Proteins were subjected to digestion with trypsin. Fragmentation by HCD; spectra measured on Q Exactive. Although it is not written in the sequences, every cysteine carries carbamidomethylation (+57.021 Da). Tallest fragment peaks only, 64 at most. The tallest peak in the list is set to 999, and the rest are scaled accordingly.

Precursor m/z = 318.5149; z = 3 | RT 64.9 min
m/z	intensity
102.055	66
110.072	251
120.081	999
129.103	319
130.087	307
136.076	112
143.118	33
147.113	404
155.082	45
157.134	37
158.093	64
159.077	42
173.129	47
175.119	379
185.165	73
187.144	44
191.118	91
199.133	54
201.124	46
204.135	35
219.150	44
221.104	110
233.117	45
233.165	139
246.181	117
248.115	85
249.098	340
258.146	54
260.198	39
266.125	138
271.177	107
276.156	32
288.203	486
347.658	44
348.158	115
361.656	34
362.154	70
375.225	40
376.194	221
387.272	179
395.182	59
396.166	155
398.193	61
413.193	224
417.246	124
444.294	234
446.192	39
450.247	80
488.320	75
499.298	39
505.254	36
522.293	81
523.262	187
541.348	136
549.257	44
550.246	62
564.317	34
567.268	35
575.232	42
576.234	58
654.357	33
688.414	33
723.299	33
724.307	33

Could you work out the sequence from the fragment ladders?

With m/z 318.5149 and charge 3+, the precursor has a neutral mass of 952.523 Da.

y ladder as read from the C-terminus, with water plus a proton (19.018) as the base:
y1 175.119: +156.101 = R
y2 288.203: +113.084 = L/I
y3 387.272: +99.069 = V
y4 444.294: +57.022 = G
y5 541.348: +97.054 = P
y6 688.414: +147.066 = F
From the last y ion to the intact peptide (MH+): 265.12 = a gap consistent with H + Q

b series, N-terminal residue first, counted from a proton (1.007):
b2 266.125: +265.118 = a gap consistent with H + Q
b3 413.193: +147.068 = F
b5 567.268: +154.075 = a gap consistent with G + P
Gap between the last b ion and the whole peptide (MH+, less water): 368.25 = a gap (residues unknown)

Reading, N- to C-terminus: [265.118]FPGVLR (unresolved stretches are given as masses). L is written for L/I.

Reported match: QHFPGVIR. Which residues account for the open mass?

Gap 265.118 -> QH (265.117)
Its calculated mass is 952.524 Da, and the precursor gives 952.523.

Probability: 99%
Fragment assignments:
* 110.072 = imm(H)
* 120.081 = imm(F)
* 155.082 = internal PG
* 158.093 = y1-17
* 175.119 = y1
* 248.115 = b2-18
* 249.098 = b2-17
* 266.125 = b2
* 271.177 = y5(2+)
* 288.203 = y2
* 387.272 = y3
* 395.182 = b3-18
* 396.166 = b3-17
* 413.193 = b3
* 444.294 = y4
* 541.348 = y5
* 549.257 = b5-18
* 550.246 = b5-17
* 567.268 = b5
* 688.414 = y6